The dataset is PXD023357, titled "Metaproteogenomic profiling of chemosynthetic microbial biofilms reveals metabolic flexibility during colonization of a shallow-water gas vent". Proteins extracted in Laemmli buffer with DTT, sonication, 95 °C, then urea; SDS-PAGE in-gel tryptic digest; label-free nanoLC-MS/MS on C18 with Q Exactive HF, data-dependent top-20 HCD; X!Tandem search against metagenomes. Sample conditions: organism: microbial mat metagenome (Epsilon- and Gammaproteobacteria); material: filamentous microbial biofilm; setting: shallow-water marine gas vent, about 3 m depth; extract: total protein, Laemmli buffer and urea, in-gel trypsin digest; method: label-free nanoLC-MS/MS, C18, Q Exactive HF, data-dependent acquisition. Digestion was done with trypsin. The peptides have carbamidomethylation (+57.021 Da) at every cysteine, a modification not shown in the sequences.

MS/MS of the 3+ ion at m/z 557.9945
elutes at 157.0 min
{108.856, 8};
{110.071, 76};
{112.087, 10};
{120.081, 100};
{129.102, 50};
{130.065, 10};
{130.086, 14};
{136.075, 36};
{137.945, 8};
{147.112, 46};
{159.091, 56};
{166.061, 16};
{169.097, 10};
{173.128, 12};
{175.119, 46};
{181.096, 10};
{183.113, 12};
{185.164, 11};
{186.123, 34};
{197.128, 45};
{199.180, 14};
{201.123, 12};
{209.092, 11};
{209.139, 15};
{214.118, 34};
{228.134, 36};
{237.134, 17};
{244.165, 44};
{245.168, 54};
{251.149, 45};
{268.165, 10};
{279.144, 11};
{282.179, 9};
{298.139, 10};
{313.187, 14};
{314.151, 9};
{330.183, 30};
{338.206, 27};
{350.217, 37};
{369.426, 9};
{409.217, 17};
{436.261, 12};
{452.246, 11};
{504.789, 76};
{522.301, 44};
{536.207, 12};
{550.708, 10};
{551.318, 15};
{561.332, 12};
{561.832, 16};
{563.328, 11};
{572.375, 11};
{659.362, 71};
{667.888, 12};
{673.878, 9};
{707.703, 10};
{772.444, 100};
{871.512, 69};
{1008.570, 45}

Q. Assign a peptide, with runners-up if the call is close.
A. [Gln->pyro-Glu]-QLLNVLHVIHLYAR
How sure: 99%

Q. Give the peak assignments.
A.
772.444 y6
504.789 y8(2+)
110.071 imm H
659.362 y5
871.512 y7
175.119 y1
197.128 a2
1008.570 y8
251.149 LH internal
522.301 y4
350.217 VLH internal
136.075 imm Y
228.134 LN internal
214.118 NV internal
186.123 NV-28 internal
330.183 y5(2+)
338.206 b3
409.217 y3
237.134 HV internal
561.832 y9(2+) isotope
551.318 b5
209.139 HV-28 internal
561.332 y9(2+)
436.261 y7(2+)
667.888 y11(2+)
452.246 b4
112.087 imm R-17

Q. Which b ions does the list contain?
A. b3, b4 and b5.

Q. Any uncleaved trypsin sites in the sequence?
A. Missed cleavages: none.

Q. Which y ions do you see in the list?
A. y1, y3, y4, y5, y6, y7, y8, y9 and y11.